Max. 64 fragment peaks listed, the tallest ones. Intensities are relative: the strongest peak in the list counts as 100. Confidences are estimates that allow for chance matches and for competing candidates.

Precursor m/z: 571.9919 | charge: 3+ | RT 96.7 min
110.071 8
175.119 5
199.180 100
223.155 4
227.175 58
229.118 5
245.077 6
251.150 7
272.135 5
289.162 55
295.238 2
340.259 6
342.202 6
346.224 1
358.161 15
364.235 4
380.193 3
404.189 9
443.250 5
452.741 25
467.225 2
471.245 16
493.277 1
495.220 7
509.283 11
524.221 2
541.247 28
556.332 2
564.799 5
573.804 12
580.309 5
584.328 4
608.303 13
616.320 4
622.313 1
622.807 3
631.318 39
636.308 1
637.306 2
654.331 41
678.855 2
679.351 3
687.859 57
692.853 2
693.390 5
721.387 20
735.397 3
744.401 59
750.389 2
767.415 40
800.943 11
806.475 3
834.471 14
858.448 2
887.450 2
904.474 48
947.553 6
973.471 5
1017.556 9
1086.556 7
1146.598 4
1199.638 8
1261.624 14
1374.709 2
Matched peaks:
m/z 110.071: imm(H)
m/z 175.119: y1
m/z 199.180: a2
m/z 223.155: internal-IH-CO
m/z 227.175: b2
m/z 229.118: internal-ID
m/z 245.077: internal-DE
m/z 251.150: internal-IH
m/z 272.135: y2-NH3
m/z 289.162: y2
m/z 340.259: b3
m/z 342.202: internal-IID
m/z 358.161: internal-IDE
m/z 364.235: internal-IHL
m/z 380.193: internal-EIH
m/z 404.189: y3
m/z 452.741: y7^2
m/z 471.245: internal-IIDE
m/z 493.277: internal-EIHL
m/z 495.220: internal-DEIH
m/z 509.283: y8^2
m/z 524.221: y4-NH3
m/z 541.247: y4
m/z 564.799: y9-H2O^2
m/z 573.804: y9^2
m/z 622.313: y10-H2O^2
m/z 622.807: y10-NH3^2
m/z 631.318: y10^2
m/z 637.306: y5-NH3
m/z 654.331: y5
m/z 678.855: y11-H2O^2
m/z 679.351: y11-NH3^2
m/z 687.859: y11^2
m/z 735.397: y12-H2O^2
m/z 744.401: y12^2
m/z 750.389: y6-NH3
m/z 767.415: y6
m/z 800.943: y13^2
m/z 887.450: y7-NH3
m/z 904.474: y7
m/z 947.553: b8
m/z 1017.556: y8
m/z 1146.598: y9
m/z 1261.624: y10
m/z 1374.709: y11
Top hit: LLIIDEIHLLHDNR
Match probability: 0.99
Modifications: none
Formula: C77H128N22O22
Calculated mass: 1712.9574 Da
Precursor mass error: -2.0 ppm
Intensity explained: 88%
Bonds covered: 13 of 13
Precursor neutral mass: 1712.954 Da
Order not fixed by the main ion series: none

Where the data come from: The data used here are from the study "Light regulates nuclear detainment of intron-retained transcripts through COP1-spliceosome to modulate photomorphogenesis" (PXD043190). Sample organism: Arabidopsis thaliana. Recorded for this sample: genotype: DCS3 overexpression (HA tag); treatment: immunoprecipitation bait DCS3 (HA tag). Proteolysis was carried out with trypsin. How were the spectra acquired? On Orbitrap Fusion, using HCD.